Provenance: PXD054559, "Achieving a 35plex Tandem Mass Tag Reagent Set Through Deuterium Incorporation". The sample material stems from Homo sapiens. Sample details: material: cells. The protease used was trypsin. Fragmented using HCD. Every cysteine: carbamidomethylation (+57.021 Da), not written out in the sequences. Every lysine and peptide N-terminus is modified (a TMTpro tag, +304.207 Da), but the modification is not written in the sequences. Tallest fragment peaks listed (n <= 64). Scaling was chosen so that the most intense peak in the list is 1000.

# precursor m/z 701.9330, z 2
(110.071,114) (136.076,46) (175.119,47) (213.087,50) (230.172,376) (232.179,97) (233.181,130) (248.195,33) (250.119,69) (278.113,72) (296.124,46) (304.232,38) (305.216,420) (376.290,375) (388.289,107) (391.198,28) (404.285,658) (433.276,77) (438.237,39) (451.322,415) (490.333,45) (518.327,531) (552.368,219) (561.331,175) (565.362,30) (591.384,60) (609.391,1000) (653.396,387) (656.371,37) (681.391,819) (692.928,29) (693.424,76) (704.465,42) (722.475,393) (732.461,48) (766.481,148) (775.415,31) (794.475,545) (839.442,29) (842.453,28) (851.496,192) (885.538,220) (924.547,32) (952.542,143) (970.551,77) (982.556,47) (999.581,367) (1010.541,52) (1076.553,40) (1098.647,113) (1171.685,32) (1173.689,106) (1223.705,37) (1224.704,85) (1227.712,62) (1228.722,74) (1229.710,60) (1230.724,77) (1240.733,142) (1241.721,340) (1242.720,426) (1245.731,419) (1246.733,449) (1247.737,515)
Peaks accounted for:
| m/z | ion |
|---|---|
| 451.322 | y1 |
| 552.368 | y2 |
| 609.391 | y3 |
| 722.475 | y4 |
| 885.538 | y5 |
| 999.581 | y6 |
| 404.285 | b1 |
| 518.327 | b2 |
| 681.391 | b3 |
| 794.475 | b4 |
| 851.496 | b5 |
| 952.542 | b6 |
| 591.384 | y3-H2O |
| 704.465 | y4-H2O |
| 982.556 | y6-NH3 |
| 376.290 | a1 |
| 490.333 | a2 |
| 653.396 | a3 |
| 766.481 | a4 |
| 924.547 | a6 |
| 692.928 | precursor-H2O^2 |
| 693.424 | precursor-NH3^2 |
| 250.119 | int. NY-CO |
| 278.113 | int. NY |
| 391.198 | int. NYI |
| 136.076 | immonium Y |
| 305.216 | cleaved tag |
Leading candidate: VNYIGTK
Est. probability: 0.99
Alternative assignments: none found
PTMs: only the fixed ones | Elemental formula: C52[13C]14H109N11[15N]4O17 | Precursor error: +2.7 ppm | Taxon: Homo sapiens